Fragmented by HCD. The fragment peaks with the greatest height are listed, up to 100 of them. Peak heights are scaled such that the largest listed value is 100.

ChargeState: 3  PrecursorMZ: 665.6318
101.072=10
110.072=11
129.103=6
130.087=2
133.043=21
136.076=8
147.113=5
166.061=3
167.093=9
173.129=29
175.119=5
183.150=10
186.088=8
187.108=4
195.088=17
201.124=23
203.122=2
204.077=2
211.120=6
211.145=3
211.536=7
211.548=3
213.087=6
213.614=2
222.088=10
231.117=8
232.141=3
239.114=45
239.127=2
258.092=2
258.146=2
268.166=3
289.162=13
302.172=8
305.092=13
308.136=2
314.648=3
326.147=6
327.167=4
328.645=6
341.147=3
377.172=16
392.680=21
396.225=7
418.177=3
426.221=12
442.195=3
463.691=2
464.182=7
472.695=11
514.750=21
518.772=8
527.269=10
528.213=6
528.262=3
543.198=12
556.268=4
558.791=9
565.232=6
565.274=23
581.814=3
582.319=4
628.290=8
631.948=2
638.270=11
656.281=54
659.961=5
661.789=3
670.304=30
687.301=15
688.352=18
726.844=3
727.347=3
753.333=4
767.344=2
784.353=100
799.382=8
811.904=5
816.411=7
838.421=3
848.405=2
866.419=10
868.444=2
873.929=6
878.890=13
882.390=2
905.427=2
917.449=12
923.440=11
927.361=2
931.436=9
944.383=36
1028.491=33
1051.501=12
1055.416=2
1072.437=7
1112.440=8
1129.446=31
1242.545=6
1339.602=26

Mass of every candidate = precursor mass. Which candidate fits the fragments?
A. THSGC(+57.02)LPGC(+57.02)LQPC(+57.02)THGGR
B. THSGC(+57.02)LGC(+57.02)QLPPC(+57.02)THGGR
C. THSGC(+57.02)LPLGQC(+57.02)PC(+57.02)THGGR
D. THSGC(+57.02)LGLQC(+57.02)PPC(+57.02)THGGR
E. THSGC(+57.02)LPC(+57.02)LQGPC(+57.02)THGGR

Result: C, THSGC(+57.02)LPLGQC(+57.02)PC(+57.02)THGGR.

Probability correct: 0.99
Peak assignments: y(1) = 175.119, y(2) = 232.141, y(3) = 289.162, y(4) = 426.221, y(4)^2 = 213.614, y(5) = 527.269, y(6) = 687.301, y(7) = 784.353, y(7)^2 = 392.680, y(8) = 944.383, y(8)^2 = 472.695, y(9) = 1072.437, y(10)^2 = 565.232, y(11) = 1242.545, y(12) = 1339.602, y(12)^2 = 670.304, y(13)^2 = 726.844, y(16)^2 = 878.890, y(17)^3 = 631.948, b(2) = 239.114, b(3) = 326.147, b(5) = 543.198, b(6) = 656.281, b(6)^2 = 328.645, b(7) = 753.333, b(7)^2 = 377.172, b(8) = 866.419, b(9) = 923.440, b(10) = 1051.501, y(8)-NH3 = 927.361, y(8)-H2O^2 = 463.691, y(8)-NH3^2 = 464.182, y(9)-NH3 = 1055.416, y(9)-NH3^2 = 528.213, y(10)-NH3 = 1112.440, y(12)-NH3^2 = 661.789, b(3)-H2O = 308.136, b(6)-H2O = 638.270, b(8)-H2O = 848.405, b(9)-H2O = 905.427, a(2) = 211.120, a(6) = 628.290, a(8) = 838.421, precursor-NH3^3 = 659.961, int HG-CO = 167.093, int LP-CO = 183.150, int GQ = 186.088, int HG = 195.088, int LP = 211.145, int C(+57.02)P = 258.092, int PLG = 268.166, int SGC(+57.02) = 305.092, int PLGQ = 396.225, int SGC(+57.02)L = 418.177, immonium Q = 101.072, immonium H = 110.072, immonium C(cam) = 133.043, y(13)^2 M+1 = 727.347